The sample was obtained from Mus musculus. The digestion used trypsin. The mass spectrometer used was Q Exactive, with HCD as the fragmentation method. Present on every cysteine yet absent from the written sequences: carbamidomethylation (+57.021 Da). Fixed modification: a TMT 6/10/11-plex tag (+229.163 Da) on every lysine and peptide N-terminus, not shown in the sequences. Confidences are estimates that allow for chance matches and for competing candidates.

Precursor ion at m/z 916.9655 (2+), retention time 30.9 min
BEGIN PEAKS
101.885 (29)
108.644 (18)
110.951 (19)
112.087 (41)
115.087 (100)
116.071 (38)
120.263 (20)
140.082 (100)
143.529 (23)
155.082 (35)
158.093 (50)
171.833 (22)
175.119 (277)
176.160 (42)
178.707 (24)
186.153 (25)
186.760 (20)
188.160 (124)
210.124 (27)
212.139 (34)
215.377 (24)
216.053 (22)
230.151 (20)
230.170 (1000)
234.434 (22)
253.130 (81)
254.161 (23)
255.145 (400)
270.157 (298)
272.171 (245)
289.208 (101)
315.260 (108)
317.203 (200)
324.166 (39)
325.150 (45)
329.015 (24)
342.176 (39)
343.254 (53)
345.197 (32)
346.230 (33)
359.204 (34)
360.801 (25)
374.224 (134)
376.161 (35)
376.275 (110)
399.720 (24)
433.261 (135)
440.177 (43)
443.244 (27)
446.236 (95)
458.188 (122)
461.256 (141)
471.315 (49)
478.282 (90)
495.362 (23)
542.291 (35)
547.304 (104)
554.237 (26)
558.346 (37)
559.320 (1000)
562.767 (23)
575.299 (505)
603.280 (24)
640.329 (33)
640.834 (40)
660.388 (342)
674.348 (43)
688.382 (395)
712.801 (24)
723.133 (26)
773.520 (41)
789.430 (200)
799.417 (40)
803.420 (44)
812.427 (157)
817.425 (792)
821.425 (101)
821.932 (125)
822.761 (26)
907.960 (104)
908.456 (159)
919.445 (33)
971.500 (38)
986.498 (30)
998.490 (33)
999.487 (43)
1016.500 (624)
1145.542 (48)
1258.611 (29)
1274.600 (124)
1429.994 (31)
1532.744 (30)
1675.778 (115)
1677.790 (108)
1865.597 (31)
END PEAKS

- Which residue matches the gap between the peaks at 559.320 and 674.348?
  Gap of 115.028 observed, consistent with residue mass 115.027 for aspartate (D).

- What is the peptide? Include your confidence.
  SGSNLEPGTSDLSSPR (prob. 99%)

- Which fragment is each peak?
  imm(R-NH3) at 112.09; internal-PG at 155.08; y1-NH3 at 158.09; y1 at 175.12; cleaved tag at 230.17; y2-H2O at 254.16; y2-NH3 at 255.15; y2 at 272.17; a1 at 289.21; b1 at 317.20; y3-NH3 at 342.18; a2 at 346.23; y3 at 359.20; b2 at 374.22; a3 at 433.26; b3-H2O at 443.24; y4 at 446.24; internal-PGTSD at 458.19; b3 at 461.26; y5-NH3 at 542.29; a4 at 547.30; y5 at 559.32; b4 at 575.30; a5 at 660.39; y6 at 674.35; b5 at 688.38; a6 at 789.43; b6-H2O at 799.42; b6 at 817.43; precursor-H2O++ at 907.96; precursor-NH3++ at 908.46; y9 at 919.45; b8 at 971.50; y10-H2O at 998.49; y10 at 1016.50; y11 at 1145.54; b11 at 1274.60